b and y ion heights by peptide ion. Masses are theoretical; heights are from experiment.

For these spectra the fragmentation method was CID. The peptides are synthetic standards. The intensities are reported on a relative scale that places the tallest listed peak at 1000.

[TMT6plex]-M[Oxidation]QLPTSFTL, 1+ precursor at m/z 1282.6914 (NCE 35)
1151.597   570 "b(8)"; 1050.549   570 "b(7)";
906.493   50 "y(8)"; 903.481   270 "b(6)";
816.449   150 "b(5)"; 778.435   80 "y(7)";
715.401   30 "b(4)"; 665.350   190 "y(6)";
618.348   1000 "b(3)"; 505.264   210 "b(2)";
377.206   30 "b(1)"

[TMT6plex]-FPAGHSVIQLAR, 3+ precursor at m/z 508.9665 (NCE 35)
786.483   1000 "y(7)"; 739.409   47 "b(5)";
699.451   635 "y(6)"; 675.890   129 "b(11)²⁺";
640.372   224 "b(10)²⁺"; 602.350   965 "b(4)";
600.383   953 "y(5)"; 583.830   235 "b(9)²⁺";
574.830   118 "y(11)²⁺"; 545.328   165 "b(3)";
519.800   153 "b(8)²⁺"; 490.785   47 "y(9)²⁺";
487.299   388 "y(4)"; 474.291   35 "b(2)";
463.258   282 "b(7)²⁺"; 462.275   153 "y(8)²⁺";
413.724   988 "b(6)²⁺"; 377.239   129 "b(1)";
370.208   670 "b(5)²⁺"; 359.240   118 "y(3)";
300.695   35 "y(5)²⁺"; 246.156   47 "y(2)";
175.119   71 "y(1)"

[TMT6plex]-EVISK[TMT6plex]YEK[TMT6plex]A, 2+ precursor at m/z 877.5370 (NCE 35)
1395.861   150 "y(8)"; 1307.761   280 "b(7)";
1296.793   190 "y(7)"; 1183.709   360 "y(6)";
1178.719   90 "b(6)"; 1096.677   100 "y(5)";
1015.655   140 "b(5)"; 833.013   1000 "b(8)²⁺";
739.419   190 "y(4)"; 698.434   350 "y(8)²⁺";
658.397   60 "b(4)"; 654.384   150 "b(7)²⁺";
648.900   90 "y(7)²⁺"; 592.358   90 "y(6)²⁺";
589.863   40 "b(6)²⁺"; 576.355   100 "y(3)";
571.365   180 "b(3)"; 548.842   20 "y(5)²⁺";
508.331   20 "b(5)²⁺"; 458.281   200 "b(2)";
447.313   230 "y(2)"; 359.213   180 "b(1)"

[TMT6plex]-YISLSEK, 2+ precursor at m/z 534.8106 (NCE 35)
922.508   1000 "b(6)"; 793.466   650 "b(5)";
706.434   610 "b(4)"; 676.388   110 "y(6)";
593.350   350 "b(3)"; 563.304   50 "y(5)";
506.318   350 "b(2)"; 476.271   130 "y(4)";
393.234   100 "b(1)"; 363.187   280 "y(3)";
338.697   10 "y(6)²⁺"; 276.155   130 "y(2)"

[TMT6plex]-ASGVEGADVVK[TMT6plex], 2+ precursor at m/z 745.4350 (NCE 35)
1189.663   200 "y(10)"; 1114.594   370 "b(10)";
1102.631   130 "y(9)"; 1045.609   70 "y(8)";
1015.526   290 "b(9)"; 946.541   240 "y(7)";
916.457   1000 "b(8)"; 817.498   530 "y(6)";
801.430   180 "b(7)"; 760.477   40 "y(5)";
730.393   110 "b(6)"; 689.440   190 "y(4)";
673.372   450 "b(5)"; 574.413   930 "y(3)";
544.329   240 "b(4)"; 475.344   230 "y(2)";
473.774   30 "y(7)²⁺"; 445.261   120 "b(3)";
388.239   60 "b(2)"; 376.276   520 "y(1)";
301.207   120 "b(1)"

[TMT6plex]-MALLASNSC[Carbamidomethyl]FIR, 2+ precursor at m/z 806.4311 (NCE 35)
1437.743   140 "b(11)"; 1324.659   110 "b(10)";
1251.651   620 "y(11)"; 1180.614   440 "y(10)";
1177.591   110 "b(9)"; 1067.530   940 "y(9)";
1017.560   100 "b(8)"; 954.446   1000 "y(8)";
930.528   200 "b(7)"; 883.409   560 "y(7)";
816.485   130 "b(6)"; 796.377   230 "y(6)";
729.453   570 "b(5)"; 682.334   130 "y(5)";
658.416   840 "b(4)"; 626.329   20 "y(11)²⁺";
595.302   70 "y(4)"; 590.811   20 "y(10)²⁺";
545.332   940 "b(3)"; 534.269   80 "y(9)²⁺";
477.727   20 "y(8)²⁺"; 442.208   10 "y(7)²⁺";
435.271   50 "y(3)"; 432.248   720 "b(2)";
398.692   10 "y(6)²⁺"; 361.211   460 "b(1)";
288.203   20 "y(2)"

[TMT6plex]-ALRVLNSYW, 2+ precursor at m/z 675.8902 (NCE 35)
1146.683   270 "b(8)"; 1050.573   130 "y(8)";
983.620   240 "b(7)"; 937.489   80 "y(7)";
896.588   170 "b(6)"; 782.545   160 "b(5)";
781.388   20 "y(6)"; 669.461   30 "b(4)";
573.845   1000 "b(8)²⁺"; 570.393   130 "b(3)";
569.235   20 "y(4)"; 525.790   30 "y(8)²⁺";
492.314   750 "b(7)²⁺"; 469.248   80 "y(7)²⁺";
455.193   20 "y(3)"; 448.798   240 "b(6)²⁺";
414.291   70 "b(2)"; 391.776   100 "b(5)²⁺";
368.160   140 "y(2)"; 335.234   30 "b(4)²⁺";
301.207   110 "b(1)"; 205.097   60 "y(1)"

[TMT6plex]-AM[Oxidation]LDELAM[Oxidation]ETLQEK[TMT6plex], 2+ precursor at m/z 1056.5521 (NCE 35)
1436.750   1000 "y(10)"; 1194.624   333 "y(8)";
989.518   667 "b(7)"; 918.480   667 "b(6)";
847.509   667 "y(5)"; 805.396   333 "b(5)";
676.354   667 "b(4)"; 633.377   333 "y(3)";
376.276   1000 "y(1)"

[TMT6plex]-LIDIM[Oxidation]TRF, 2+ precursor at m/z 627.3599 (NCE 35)
932.532   20 "b(6)"; 911.466   120 "y(7)";
831.485   60 "b(5)"; 798.381   50 "y(6)";
684.449   310 "b(4)"; 683.354   600 "y(5)";
571.365   1000 "b(3)"; 570.270   40 "y(4)";
544.820   360 "b(7)²⁺"; 456.338   70 "b(2)";
423.235   20 "y(3)"; 343.254   120 "b(1)";
322.187   10 "y(2)"